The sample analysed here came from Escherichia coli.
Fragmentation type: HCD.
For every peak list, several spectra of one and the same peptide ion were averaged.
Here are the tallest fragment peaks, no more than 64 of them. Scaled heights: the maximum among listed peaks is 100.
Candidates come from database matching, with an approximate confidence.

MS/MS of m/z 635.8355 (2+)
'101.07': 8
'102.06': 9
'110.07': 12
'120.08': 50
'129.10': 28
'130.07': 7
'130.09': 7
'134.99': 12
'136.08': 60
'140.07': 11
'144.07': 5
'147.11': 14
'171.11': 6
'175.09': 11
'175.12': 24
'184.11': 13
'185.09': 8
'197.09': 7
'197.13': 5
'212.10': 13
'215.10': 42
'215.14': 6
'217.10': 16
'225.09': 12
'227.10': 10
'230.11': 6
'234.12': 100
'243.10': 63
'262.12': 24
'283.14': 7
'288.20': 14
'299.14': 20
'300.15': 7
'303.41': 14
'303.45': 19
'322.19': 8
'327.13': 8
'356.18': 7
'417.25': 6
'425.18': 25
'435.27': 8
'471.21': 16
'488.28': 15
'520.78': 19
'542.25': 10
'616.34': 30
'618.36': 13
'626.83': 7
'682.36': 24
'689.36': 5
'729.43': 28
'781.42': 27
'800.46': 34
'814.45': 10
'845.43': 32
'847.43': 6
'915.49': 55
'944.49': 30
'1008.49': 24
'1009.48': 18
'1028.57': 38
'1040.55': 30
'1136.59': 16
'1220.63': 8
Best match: (ac)-AELDALQAEIR
Probability correct: 99%
Mods: acetylation on the N-terminus | Calculated monoisotopic mass: 1269.6565 Da | Matched intensity: 34% | Bond coverage: 9 of 10 | Protein match: Serine--tRNA ligase (serS, P0A8L1) | Residues whose order the peaks leave open: A1-E2
Assigned peaks: 101.07 [Imm-Q] | 102.06 [Imm-E] | 175.12 [y1+] | 215.10 [a2+] | 225.09 [b2-H2O+] | 243.10 [b2+] | 288.20 [y2+] | 300.15 [internal LDA] | 356.18 [b3+] | 417.25 [y3+] | 471.21 [b4+] | 488.28 [y4+] | 542.25 [b5+] | 616.34 [y5+] | 626.83 [prec-H2O++] | 729.43 [y6+] | 800.46 [y7+] | 915.49 [y8+] | 1028.57 [y9+]